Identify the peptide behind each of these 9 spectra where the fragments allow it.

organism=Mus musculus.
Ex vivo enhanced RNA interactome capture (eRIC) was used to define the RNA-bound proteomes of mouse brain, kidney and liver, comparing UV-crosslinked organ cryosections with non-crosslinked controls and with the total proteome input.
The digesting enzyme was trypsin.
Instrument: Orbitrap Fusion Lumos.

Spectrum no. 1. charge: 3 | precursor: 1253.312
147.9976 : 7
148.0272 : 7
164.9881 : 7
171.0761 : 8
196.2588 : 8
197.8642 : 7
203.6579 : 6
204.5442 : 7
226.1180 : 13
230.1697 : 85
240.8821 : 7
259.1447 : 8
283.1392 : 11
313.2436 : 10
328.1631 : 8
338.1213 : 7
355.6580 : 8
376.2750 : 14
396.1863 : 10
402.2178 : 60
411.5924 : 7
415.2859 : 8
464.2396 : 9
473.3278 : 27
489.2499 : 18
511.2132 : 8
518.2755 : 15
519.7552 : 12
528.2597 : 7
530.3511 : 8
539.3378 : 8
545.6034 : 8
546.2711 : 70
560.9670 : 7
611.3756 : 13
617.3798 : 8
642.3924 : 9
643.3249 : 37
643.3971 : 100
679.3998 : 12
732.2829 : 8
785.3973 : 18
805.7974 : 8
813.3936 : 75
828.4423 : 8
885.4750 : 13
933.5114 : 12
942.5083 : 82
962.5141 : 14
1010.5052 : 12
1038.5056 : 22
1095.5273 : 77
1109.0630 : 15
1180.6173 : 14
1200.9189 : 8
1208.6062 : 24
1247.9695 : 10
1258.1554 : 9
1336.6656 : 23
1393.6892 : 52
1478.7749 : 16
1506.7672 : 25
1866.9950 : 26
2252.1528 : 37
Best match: [TMT6plex]-GDSGPP[Oxidation]GPQGLQGIP[Oxidation]GTGGPP[Oxidation]GENGK[TMT6plex]P[Oxidation]GEP[Oxidation]GPK[TMT6plex]
Confidence: 70%
Other candidates: something unlisted (prob. 30%)
Fragment assignments:
171.0761  int P[Oxidation]G
226.1180  int PQ
230.1697  cleaved tag
283.1392  int GPQ
376.2750  y1
396.1863  int P[Oxidation]GPQ
402.2178  b2
415.2859  int GK[TMT6plex]
473.3278  y2
489.2499  b3
511.2132  int PP[Oxidation]GEN
518.2755  a4
528.2597  b4-18
530.3511  y3
546.2711  b4
643.3249  b5
643.3971  y4
785.3973  a7
813.3936  b7
828.4423  int P[Oxidation]GENGK[TMT6plex]
885.4750  y13^2
942.5083  y7
962.5141  y15^2
1010.5052  a9
1038.5056  b9
1095.5273  b10
1180.6173  a11
1208.6062  b11
1336.6656  b12
1393.6892  b13
1478.7749  a14
1506.7672  b14
1866.9950  y14
2252.1528  y19

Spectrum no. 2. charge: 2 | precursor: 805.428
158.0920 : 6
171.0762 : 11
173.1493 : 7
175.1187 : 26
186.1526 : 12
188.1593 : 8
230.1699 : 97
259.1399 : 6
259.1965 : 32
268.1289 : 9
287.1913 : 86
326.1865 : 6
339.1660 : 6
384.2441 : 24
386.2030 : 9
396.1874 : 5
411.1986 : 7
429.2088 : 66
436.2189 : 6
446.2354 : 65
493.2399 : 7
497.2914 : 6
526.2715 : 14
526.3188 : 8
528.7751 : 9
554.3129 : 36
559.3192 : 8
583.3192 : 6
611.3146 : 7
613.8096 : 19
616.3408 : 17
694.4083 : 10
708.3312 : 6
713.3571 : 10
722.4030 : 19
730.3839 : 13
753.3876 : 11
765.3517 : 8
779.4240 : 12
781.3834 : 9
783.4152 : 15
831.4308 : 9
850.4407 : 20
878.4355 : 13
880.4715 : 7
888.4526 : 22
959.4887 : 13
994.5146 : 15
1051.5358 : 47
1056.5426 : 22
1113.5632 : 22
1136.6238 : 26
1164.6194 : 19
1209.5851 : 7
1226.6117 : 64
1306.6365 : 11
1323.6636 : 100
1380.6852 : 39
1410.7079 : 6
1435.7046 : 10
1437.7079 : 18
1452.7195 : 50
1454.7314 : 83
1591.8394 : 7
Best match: [TMT6plex]-GPP[Oxidation]GPAGTNGIP[Oxidation]GTR
Confidence: 75%
Other candidates: something unlisted (prob. 25%)
Fragment assignments:
158.0920  y1-17
171.0762  int P[Oxidation]G
175.1187  y1
230.1699  cleaved tag
259.1399  y2-17
259.1965  a1
268.1289  int PP[Oxidation]G
287.1913  b1
339.1660  int P[Oxidation]GPA
384.2441  b2
386.2030  int TNGI
396.1874  int P[Oxidation]GPAG
429.2088  y4-17
436.2189  y9-17^2
446.2354  y4
493.2399  int PP[Oxidation]GPAG
497.2914  b3
526.3188  a4
528.7751  y11^2
554.3129  b4
559.3192  y5
613.8096  y13^2
616.3408  y6
694.4083  a6
713.3571  y7-17
722.4030  b6
730.3839  y7
779.4240  b7
831.4308  y8
880.4715  b8
888.4526  y9
959.4887  y10
994.5146  b9
1051.5358  b10
1056.5426  y11
1113.5632  y12
1136.6238  a11
1164.6194  b11
1209.5851  y13-17
1226.6117  y13
1306.6365  y14-17
1323.6636  y14

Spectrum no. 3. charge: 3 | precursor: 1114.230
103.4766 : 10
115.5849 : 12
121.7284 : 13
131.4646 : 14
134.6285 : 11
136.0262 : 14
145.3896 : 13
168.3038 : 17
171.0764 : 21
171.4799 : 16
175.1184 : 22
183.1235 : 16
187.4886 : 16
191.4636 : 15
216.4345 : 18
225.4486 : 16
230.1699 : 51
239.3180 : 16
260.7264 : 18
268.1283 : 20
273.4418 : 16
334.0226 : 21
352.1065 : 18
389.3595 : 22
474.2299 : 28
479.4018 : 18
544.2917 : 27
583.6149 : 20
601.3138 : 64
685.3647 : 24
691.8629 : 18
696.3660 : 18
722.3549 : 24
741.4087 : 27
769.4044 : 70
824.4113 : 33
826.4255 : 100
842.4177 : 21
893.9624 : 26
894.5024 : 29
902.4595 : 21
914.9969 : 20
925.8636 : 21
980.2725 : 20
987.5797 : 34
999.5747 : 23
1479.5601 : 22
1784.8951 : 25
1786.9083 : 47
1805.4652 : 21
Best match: [TMT6plex]-GEQGPAGP[Oxidation]P[Oxidation]GFQGLP[Oxidation]GPSGTTGEVGK[TMT6plex]P[Oxidation]GER
Confidence: 35%
Other candidates: something unlisted (prob. 65%)
Fragment assignments:
175.1184  y1
230.1699  cleaved tag
268.1283  int P[Oxidation]GP
474.2299  y4
544.2917  b3
601.3138  b4
741.4087  a6
769.4044  b6
826.4255  b7
893.9624  y16^2
987.5797  y7
1786.9083  y16

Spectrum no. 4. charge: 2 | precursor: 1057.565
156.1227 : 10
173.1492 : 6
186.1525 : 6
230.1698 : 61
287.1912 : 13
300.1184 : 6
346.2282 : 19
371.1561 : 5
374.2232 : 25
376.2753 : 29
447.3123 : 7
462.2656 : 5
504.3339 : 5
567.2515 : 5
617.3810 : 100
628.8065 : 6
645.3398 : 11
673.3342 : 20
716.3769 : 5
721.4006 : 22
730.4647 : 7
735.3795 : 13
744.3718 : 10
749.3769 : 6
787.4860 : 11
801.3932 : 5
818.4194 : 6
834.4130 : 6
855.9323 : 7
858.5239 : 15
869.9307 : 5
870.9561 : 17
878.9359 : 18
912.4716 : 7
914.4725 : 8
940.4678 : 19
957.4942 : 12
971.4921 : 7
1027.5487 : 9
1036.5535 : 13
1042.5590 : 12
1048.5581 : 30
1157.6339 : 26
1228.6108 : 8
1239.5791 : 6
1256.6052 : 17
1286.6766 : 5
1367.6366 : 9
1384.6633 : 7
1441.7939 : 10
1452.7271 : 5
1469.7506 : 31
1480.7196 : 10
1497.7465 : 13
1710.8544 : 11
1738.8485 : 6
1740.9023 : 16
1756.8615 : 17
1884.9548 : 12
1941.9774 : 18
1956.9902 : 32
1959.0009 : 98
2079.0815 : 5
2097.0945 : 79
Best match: [TMT6plex]-GSP[Oxidation]GEAGRP[Oxidation]GEAGLP[Oxidation]GAK[TMT6plex]
Confidence: 70%
Other candidates: something unlisted (prob. 30%)
Fragment assignments:
230.1698  cleaved tag
287.1912  b1
300.1184  int P[Oxidation]GE
346.2282  a2
371.1561  int P[Oxidation]GEA
374.2232  b2
376.2753  y1
447.3123  y2
504.3339  y3
617.3810  y4
628.8065  b11^2
645.3398  a5
673.3342  b5
716.3769  a6
721.4006  y13^2
730.4647  y5
744.3718  b6
749.3769  b14^2
787.4860  y6
801.3932  b7
834.4130  b16^2
858.5239  y7
869.9307  b17^2
870.9561  y16^2
914.4725  y17^2
940.4678  b8-17
957.4942  b8
1048.5581  precursor-18^2
1157.6339  y10
1228.6108  a11
1239.5791  b11-17
1256.6052  b11
1367.6366  b13-17
1384.6633  b13
1441.7939  y13
1469.7506  a14
1480.7196  b14-17
1497.7465  b14
1710.8544  a17
1738.8485  b17
1740.9023  y16

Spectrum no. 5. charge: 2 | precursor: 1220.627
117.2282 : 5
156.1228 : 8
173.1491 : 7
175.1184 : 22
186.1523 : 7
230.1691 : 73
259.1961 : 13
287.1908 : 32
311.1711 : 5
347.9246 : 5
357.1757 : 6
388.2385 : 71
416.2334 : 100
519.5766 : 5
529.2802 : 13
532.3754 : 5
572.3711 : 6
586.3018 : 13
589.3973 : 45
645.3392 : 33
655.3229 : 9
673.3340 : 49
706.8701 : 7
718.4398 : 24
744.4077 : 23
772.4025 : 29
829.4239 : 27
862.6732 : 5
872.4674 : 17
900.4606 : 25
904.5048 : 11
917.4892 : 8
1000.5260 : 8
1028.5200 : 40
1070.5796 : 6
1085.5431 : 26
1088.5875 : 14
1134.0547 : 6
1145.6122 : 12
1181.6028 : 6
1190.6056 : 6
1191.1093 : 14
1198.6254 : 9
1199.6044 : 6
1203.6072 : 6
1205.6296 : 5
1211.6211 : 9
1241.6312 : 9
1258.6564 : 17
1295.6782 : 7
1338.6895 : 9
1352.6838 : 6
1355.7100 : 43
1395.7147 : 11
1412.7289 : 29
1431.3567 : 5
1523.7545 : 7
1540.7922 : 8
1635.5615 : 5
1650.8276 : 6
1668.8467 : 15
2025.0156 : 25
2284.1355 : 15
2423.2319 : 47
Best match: [TMT6plex]-GEP[Oxidation]GSVGAQGPP[Oxidation]GPSGEEGK[TMT6plex]R
Confidence: 90%
Fragment assignments:
175.1184  y1
230.1691  cleaved tag
259.1961  a1
287.1908  b1
357.1757  int P[Oxidation]GSV
388.2385  a2
416.2334  b2
529.2802  b3
532.3754  y2
572.3711  y3-17
586.3018  b4
589.3973  y3
645.3392  a5
655.3229  b5-18
673.3340  b5
706.8701  y12^2
718.4398  y4
744.4077  a6
772.4025  b6
829.4239  b7
872.4674  a8
900.4606  b8
904.5048  y6
1000.5260  a9
1028.5200  b9
1070.5796  y8-18
1085.5431  b10
1088.5875  y8
1145.6122  y9
1211.6211  precursor-18^2
1241.6312  y10-17
1258.6564  y10
1338.6895  y11-17
1355.7100  y11
1395.7147  y12-17
1412.7289  y12
1523.7545  y13-17
1540.7922  y13
1650.8276  y15-18
1668.8467  y15
2025.0156  y19

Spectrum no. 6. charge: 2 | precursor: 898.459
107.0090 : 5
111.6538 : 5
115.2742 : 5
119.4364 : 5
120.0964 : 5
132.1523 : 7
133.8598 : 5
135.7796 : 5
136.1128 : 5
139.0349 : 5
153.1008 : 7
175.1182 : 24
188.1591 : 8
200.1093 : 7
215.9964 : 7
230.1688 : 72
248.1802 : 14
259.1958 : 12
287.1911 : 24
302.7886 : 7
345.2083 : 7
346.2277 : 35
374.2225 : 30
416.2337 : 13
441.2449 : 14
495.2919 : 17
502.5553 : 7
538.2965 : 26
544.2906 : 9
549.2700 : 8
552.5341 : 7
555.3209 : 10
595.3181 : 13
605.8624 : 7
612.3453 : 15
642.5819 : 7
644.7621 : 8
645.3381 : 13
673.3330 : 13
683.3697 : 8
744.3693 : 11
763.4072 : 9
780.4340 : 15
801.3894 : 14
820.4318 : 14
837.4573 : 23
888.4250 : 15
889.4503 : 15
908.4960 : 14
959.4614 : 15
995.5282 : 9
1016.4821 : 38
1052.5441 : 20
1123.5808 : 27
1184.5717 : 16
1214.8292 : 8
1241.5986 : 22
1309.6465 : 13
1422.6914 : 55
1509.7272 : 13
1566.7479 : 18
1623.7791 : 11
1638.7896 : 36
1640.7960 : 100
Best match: [TMT6plex]-GSP[Oxidation]GEAGSAGPAGPP[Oxidation]GLR
Confidence: 75%
Other candidates: something unlisted (prob. 25%)
Fragment assignments:
175.1182  y1
230.1688  cleaved tag
259.1958  a1
287.1911  b1
346.2277  a2
374.2225  b2
441.2449  y4-17
538.2965  y5-17
544.2906  b4
555.3209  y5
595.3181  y6-17
612.3453  y6
645.3381  a5
673.3330  b5
744.3693  b6
763.4072  y8-17
780.4340  y8
801.3894  b7
820.4318  y9-17
837.4573  y9
888.4250  b8
889.4503  precursor-18^2
908.4960  y10
959.4614  b9
995.5282  y11
1016.4821  b10
1052.5441  y12
1123.5808  y13
1184.5717  b12
1241.5986  b13
1309.6465  y15
1422.6914  y16
1509.7272  y17

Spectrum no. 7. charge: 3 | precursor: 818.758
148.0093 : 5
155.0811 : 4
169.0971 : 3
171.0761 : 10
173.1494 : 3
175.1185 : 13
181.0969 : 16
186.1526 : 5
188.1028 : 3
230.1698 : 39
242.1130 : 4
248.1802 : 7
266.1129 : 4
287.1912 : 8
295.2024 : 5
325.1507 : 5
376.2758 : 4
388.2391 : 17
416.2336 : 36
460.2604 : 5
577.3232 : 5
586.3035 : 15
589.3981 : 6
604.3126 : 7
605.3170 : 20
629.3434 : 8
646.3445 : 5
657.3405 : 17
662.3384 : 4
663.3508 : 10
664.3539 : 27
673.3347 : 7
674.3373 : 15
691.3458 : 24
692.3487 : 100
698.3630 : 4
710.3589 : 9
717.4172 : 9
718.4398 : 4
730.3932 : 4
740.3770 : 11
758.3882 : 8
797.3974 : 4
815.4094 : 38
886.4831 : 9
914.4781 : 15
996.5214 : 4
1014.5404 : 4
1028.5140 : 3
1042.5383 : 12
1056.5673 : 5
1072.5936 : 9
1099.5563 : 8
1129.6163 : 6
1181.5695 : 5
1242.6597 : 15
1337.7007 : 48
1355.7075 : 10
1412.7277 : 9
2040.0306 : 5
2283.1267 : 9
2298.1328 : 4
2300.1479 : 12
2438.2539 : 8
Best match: [TMT6plex]-GEP[Oxidation]GATGVQGP[Oxidation]P[Oxidation]GPAGEEGK[TMT6plex]R
Confidence: 75%
Other candidates: something unlisted (prob. 25%)
Fragment assignments:
155.0811  int GP
169.0971  int PA
171.0761  int P[Oxidation]G
175.1185  y1
230.1698  cleaved tag
242.1130  int P[Oxidation]GA
287.1912  b1
295.2024  y3^2
388.2391  a2
416.2336  b2
586.3035  b4
589.3981  y3
629.3434  a5
657.3405  b5
698.3630  y12-17^2
718.4398  y4
730.3932  a6
740.3770  b6-18
758.3882  b6
797.3974  b7-18
815.4094  b7
886.4831  a8
914.4781  b8
1014.5404  a9
1042.5383  b9
1072.5936  y8
1099.5563  b10
1129.6163  y9
1242.6597  y10
1337.7007  y11-18
1355.7075  y11
1412.7277  y12

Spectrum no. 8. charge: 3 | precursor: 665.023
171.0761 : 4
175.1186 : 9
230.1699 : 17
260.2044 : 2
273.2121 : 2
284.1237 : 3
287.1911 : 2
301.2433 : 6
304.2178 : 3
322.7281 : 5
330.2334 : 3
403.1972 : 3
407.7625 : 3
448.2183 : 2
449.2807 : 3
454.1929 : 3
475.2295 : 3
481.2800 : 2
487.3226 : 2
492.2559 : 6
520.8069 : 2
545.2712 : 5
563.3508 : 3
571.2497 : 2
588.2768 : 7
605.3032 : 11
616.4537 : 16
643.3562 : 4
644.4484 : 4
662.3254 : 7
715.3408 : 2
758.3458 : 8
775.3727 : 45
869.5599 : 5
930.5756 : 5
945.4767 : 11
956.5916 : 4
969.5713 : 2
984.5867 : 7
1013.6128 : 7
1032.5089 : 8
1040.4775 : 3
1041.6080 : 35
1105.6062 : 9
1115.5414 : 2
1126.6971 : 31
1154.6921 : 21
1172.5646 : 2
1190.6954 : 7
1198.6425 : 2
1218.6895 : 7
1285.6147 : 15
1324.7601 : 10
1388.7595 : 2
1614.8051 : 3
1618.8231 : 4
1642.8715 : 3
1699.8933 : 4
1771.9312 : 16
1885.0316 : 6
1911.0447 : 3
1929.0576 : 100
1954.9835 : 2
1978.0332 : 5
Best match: [TMT6plex]-GK[TMT6plex]P[Oxidation]GM[Oxidation]SGIP[Oxidation]GP[Oxidation]P[Oxidation]GFR
Confidence: 75%
Other candidates: something unlisted (prob. 25%)
Fragment assignments:
175.1186  y1
230.1699  cleaved tag
284.1237  int P[Oxidation]GP[Oxidation]
287.1911  b1
322.7281  b2^2
407.7625  b4^2
454.1929  int P[Oxidation]GP[Oxidation]P[Oxidation]G
475.2295  y4-17
481.2800  b5^2
492.2559  y4
588.2768  y5-17
605.3032  y5
616.4537  a2
644.4484  b2
662.3254  y6
758.3458  y7-17
775.3727  y7
945.4767  y9
984.5867  b6-64
1032.5089  y10
1041.6080  b7-64
1105.6062  b7
1115.5414  y11-64
1154.6921  b8-64
1172.5646  y12-64
1190.6954  a8
1218.6895  b8
1285.6147  y13-64
1324.7601  b10-64
1388.7595  b10
1642.8715  y14-64

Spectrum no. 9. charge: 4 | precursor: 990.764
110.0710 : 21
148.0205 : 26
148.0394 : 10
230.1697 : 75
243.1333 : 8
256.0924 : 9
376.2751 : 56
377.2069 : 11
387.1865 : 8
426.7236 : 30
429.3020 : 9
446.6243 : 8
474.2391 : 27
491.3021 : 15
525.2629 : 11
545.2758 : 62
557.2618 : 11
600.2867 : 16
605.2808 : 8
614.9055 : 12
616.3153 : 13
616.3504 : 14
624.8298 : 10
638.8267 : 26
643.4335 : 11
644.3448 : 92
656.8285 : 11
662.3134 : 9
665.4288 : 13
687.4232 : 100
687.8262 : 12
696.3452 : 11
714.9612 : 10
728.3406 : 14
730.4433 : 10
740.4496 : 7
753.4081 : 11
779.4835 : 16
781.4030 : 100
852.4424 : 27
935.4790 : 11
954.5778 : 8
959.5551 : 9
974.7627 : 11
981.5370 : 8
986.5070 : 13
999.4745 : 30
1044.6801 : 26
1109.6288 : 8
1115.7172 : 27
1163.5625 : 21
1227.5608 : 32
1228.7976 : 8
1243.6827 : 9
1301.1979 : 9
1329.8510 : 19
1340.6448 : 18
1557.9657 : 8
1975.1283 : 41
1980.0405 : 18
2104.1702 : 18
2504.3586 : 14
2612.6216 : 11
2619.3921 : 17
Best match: [TMT6plex]-EDAVHAM[Oxidation]NNLN[Deamidated]GTELEGSC[Carbamidomethyl]LEVTLAK[TMT6plex]PVDK[TMT6plex] at M+1
Confidence: 90%
Fragment assignments:
110.0710  immonium H
230.1697  cleaved tag
243.1333  int EL
376.2751  y1
387.1865  int LN[Deamidated]GT
426.7236  b6^2
429.3020  int AK[TMT6plex]
474.2391  b2
491.3021  y2
545.2758  b3
557.2618  b8^2
605.2808  b9-18^2
614.9055  y7^2
616.3504  a4
643.4335  int TLAK[TMT6plex]
644.3448  b4
662.3134  b10-17^2
665.4288  y8^2
687.4232  y4
714.9612  y9^2
728.3406  b11^2
753.4081  a5
779.4835  y10^2
781.4030  b5
852.4424  b6
935.4790  b7-64
959.5551  y13^2
999.4745  b7
1044.6801  y5
1115.7172  y6
1163.5625  b9-64
1227.5608  b9
1228.7976  y7
1243.6827  y19-18^2
1301.1979  y20-18^2
1329.8510  y8
1340.6448  b10
1557.9657  y10
1975.1283  y14
2104.1702  y15
2504.3586  y19
2619.3921  y20